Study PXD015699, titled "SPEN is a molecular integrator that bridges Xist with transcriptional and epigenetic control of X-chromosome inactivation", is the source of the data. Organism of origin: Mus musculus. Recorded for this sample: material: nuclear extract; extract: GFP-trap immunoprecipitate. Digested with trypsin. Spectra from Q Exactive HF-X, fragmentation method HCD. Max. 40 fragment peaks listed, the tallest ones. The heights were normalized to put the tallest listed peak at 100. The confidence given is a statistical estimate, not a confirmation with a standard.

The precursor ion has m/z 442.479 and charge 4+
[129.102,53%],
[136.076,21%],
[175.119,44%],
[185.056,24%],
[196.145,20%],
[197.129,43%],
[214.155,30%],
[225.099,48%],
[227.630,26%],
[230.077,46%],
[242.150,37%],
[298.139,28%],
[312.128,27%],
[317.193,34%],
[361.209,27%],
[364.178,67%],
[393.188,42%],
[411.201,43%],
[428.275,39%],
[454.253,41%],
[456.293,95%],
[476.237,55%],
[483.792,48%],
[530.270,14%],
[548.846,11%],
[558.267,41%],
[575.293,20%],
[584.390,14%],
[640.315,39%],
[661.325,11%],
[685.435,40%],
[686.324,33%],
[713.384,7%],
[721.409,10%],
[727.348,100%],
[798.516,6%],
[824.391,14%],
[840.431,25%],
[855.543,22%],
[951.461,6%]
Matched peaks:
175.119	y1
317.193	y3
454.253	y4
227.630	y4^2+
640.315	y6
727.348	y7
364.178	y7^2+
840.431	y8
225.099	b2
312.128	b3
411.201	b4
558.267	b5
686.324	b6
951.461	y9-NH3
476.237	y9-NH3^2+
393.188	b4-H2O
530.270	a5
214.155	internal QL-CO
242.150	internal QL
Leading candidate: SHSVFQLQISGEHAAR - 0.99
Mods: none
Chemical formula: C76H119N25O24
Monoisotopic mass: 1765.8860 Da
Explained intensity: 56%
Measured neutral mass: 1765.887 Da
Order not fixed by the main ion series: S1-H2, L7-Q8, G11-E12